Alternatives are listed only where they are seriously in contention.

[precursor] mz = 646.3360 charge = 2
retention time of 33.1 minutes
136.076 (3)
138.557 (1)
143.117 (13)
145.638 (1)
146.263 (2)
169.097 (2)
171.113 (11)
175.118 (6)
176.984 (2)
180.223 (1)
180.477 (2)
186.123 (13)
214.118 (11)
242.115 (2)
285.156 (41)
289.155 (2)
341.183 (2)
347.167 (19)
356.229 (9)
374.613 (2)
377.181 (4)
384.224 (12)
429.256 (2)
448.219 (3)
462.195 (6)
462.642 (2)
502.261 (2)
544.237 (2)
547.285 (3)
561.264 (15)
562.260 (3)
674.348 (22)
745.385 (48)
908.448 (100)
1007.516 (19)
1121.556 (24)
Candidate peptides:
#1 AVNVYAIVDGDR, probability 99%
PTMs: none | Precursor error: +0.5 ppm | Intensity explained: 93% | Backbone bonds with an ion: 9 of 11 | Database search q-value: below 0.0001 | Protein: Hydroxyacylglutathione hydrolase (gloB2, A0A0D8FVA7) | Taxon: Ferrimicrobium acidiphilum | Order not shown by the fragments: A1-V2, G10-D11
Ions assigned: 136.076: imm(Y), 143.117: a2, 171.113: b2, 175.118: y1, 186.123: internal VN-CO, 214.118: internal VN, 285.156: b3, 347.167: y3, 356.229: a4, 377.181: internal NVY, 384.224: b4, 448.219: internal NVYA, 462.195: y4, 544.237: y5-NH3, 547.285: b5, 561.264: y5, 674.348: y6, 745.385: y7, 908.448: y8, 1007.516: y9, 1121.556: y10

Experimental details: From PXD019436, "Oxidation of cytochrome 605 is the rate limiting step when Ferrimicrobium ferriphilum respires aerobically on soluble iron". Source species: Ferrimicrobium acidiphilum DSM 19497. Experimental condition: strain: DSM 19497; material: cells. Digest: trypsin. Spectra were recorded on Orbitrap Fusion using HCD fragmentation.